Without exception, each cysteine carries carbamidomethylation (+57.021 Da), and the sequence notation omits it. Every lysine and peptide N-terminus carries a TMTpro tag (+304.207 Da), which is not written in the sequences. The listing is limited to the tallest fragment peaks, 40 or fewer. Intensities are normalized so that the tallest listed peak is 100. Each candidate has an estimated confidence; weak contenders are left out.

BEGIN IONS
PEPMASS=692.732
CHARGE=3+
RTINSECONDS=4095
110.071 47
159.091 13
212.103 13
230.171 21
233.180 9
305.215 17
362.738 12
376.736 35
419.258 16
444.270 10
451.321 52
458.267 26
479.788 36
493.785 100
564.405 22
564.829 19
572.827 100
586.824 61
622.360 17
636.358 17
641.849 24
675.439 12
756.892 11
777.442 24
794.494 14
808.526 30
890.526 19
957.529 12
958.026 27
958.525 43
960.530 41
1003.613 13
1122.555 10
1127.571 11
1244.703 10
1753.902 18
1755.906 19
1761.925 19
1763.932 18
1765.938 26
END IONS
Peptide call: NVQSVSIIDTELK with a sodium ion in place of a proton (+21.982 Da); the site is not settled [40%]
Observed mass: 2075.174 Da
Peak labels: 305.215 -> whole tag, 419.258 -> b1, 451.321 -> y1, 564.405 -> y2, 675.439 -> y3-H2O, 794.494 -> y4, 1244.703 -> y8

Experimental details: The material is from Homo sapiens. Sample conditions: material: cells. The protease here was trypsin. Fragmentation mode: HCD.